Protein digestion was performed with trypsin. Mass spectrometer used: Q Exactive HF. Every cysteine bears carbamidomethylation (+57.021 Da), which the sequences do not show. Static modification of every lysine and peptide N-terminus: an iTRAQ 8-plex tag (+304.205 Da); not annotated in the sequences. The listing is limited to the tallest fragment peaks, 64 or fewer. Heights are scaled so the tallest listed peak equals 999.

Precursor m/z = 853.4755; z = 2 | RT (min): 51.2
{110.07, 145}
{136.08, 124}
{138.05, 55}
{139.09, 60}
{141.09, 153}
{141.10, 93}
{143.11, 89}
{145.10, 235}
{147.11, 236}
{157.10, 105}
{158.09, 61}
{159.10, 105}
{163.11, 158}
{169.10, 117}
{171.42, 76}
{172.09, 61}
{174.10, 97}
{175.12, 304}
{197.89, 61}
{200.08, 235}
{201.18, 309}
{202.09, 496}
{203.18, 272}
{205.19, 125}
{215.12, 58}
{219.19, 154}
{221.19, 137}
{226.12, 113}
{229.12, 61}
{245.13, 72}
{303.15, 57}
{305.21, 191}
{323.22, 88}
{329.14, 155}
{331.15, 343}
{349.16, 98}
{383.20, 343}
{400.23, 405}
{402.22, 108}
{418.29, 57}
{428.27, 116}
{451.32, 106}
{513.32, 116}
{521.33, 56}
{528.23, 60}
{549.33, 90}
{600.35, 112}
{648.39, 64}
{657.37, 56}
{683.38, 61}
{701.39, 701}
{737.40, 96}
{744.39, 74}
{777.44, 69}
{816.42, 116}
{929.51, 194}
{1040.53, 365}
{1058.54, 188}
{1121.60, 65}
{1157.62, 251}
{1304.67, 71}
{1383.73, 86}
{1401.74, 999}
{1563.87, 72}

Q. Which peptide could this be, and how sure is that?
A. PFVELDTSLPAGR
Reliability: 0.99

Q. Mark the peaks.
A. 175.12 (y1), 400.23 (y4), 513.32 (y5), 600.35 (y6), 701.39 (y7), 816.42 (y8), 929.51 (y9), 1058.54 (y10), 1157.62 (y11), 1304.67 (y12), 549.33 (b2), 777.44 (b4), 158.09 (y1-NH3), 215.12 (y2-NH3), 383.20 (y4-NH3), 683.38 (y7-H2O), 1040.53 (y10-H2O), 521.33 (a2), 226.12 (int(PAG)), 305.21 (tag ion)

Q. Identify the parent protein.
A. D-dopachrome decarboxylase (LOC102181889, A0A452EYI4), residues 2 to 14 (other genes whose proteins hold it: 1).

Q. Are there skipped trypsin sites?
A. It has none.

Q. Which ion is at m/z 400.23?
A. At m/z 400.23: y4, corresponding to the last 4 residues (PAGR), charge 1+.